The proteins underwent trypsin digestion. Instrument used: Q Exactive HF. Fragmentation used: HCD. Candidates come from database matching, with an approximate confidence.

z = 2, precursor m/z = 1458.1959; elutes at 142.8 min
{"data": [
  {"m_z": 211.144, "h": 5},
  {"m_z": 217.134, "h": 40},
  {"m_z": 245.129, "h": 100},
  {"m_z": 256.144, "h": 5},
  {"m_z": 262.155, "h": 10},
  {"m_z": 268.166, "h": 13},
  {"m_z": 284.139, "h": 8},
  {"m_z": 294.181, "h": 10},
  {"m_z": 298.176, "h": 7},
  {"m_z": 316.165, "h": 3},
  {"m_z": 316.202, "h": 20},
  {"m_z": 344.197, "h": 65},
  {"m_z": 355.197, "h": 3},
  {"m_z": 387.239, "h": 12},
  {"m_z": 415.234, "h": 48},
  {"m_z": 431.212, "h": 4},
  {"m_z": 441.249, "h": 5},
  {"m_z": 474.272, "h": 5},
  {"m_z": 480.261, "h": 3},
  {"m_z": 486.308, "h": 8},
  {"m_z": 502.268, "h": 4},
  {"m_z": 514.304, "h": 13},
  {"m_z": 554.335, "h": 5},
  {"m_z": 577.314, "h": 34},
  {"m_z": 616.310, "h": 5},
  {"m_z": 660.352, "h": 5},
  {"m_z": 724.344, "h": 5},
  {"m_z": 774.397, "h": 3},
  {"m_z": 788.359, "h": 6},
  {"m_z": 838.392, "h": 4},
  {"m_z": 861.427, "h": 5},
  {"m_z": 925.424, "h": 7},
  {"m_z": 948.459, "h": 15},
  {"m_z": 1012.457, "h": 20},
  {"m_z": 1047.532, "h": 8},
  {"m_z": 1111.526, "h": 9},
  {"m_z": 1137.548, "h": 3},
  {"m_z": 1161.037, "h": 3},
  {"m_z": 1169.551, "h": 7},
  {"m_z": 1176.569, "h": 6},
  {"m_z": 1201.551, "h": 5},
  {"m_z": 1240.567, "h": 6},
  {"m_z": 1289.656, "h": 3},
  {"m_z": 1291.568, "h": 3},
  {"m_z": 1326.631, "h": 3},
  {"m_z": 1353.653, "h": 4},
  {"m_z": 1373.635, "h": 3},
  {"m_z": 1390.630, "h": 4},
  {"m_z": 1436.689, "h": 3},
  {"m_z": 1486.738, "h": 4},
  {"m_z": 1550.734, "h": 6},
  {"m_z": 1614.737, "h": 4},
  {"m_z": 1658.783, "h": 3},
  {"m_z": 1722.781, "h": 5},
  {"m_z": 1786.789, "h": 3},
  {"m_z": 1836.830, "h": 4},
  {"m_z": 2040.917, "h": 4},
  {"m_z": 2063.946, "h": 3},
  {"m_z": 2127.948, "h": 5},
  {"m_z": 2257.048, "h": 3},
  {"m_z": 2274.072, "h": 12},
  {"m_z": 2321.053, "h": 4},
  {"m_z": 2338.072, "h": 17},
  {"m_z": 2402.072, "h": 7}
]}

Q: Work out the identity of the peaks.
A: 294.181 (y2); 480.261 (y3); 577.314 (y4); 724.344 (y5); 838.392 (y6); 925.424 (y7); 1012.457 (y8); 1111.526 (y9); 1240.567 (y10); 1353.653 (y11); 1614.737 (y13); 1786.789 (y15); 2402.072 (y21); 1201.551 (y21²⁺); 268.166 (b3); 415.234 (b4); 514.304 (b5); 660.352 (y5-CH4SO); 774.397 (y6-CH4SO); 861.427 (y7-CH4SO); 948.459 (y8-CH4SO); 1047.532 (y9-CH4SO); 1176.569 (y10-CH4SO); 1289.656 (y11-CH4SO); 1436.689 (y12-CH4SO); 1550.734 (y13-CH4SO); 1722.781 (y15-CH4SO); 1836.830 (y16-CH4SO); 2040.917 (y18-CH4SO); 2127.948 (y19-CH4SO); 2338.072 (y21-CH4SO); 1169.551 (y21-CH4SO²⁺); 1658.783 (b16-NH3); 2321.053 (b22-H2O); 387.239 (a4); 486.308 (a5); 298.176 (PIS internal); 344.197 (VPF internal); 355.197 (PISG internal); 441.249 (PFVP internal); 502.268 (PISGF internal); 554.335 (PFVPI internal); 616.310 (PISGFN internal)

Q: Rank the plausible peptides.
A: AVPFVPISGFNGDNM[+15.9949]LEVSSNM[+15.9949]PWFK
Probability: 0.99
Close rivals: none

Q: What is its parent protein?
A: Elongation factor 1-alpha (eef-1A.1, P53013, Caenorhabditis elegans), residues 187 to 212.

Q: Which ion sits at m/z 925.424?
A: The identity of the m/z 925.424 peak is y7: the last 7 residues (SNMPWFK), charge 1+.

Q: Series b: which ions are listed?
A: b3, b4 and b5.